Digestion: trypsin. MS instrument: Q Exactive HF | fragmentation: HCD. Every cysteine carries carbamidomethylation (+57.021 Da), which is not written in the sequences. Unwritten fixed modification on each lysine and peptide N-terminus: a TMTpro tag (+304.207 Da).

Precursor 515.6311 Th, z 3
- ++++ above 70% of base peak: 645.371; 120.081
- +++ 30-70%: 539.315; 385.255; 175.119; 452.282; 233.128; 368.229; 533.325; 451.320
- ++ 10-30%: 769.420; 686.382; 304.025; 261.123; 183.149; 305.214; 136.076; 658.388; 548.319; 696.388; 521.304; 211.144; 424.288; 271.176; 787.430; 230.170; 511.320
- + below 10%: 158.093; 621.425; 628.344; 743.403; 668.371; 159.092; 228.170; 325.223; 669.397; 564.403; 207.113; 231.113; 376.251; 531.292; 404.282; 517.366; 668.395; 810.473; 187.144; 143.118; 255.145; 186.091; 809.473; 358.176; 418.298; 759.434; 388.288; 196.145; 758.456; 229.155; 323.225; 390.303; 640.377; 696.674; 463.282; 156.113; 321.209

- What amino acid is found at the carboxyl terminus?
  The residue is arginine (R).

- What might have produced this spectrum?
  {"FSFTLPYPLR": 0.99}

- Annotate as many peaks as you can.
  y1 (175.119) | y3 (385.255) | y4 (548.319) | y5 (645.371) | y6 (758.456) | b1 (452.282) | b2 (539.315) | b3 (686.382) | b4 (787.430) | y1-NH3 (158.093) | y2-NH3 (271.176) | y3-NH3 (368.229) | y4-NH3 (531.292) | y5-NH3 (628.344) | b2-H2O (521.304) | b3-H2O (668.371) | b4-H2O (769.420) | a1 (424.288) | a2 (511.320) | a3 (658.388) | a4 (759.434) | internal LP-CO (183.149) | internal LP (211.144) | internal PY-CO (233.128) | internal PY (261.123) | internal PYP (358.176) | imm F (120.081) | imm Y (136.076) | tag ion (305.214)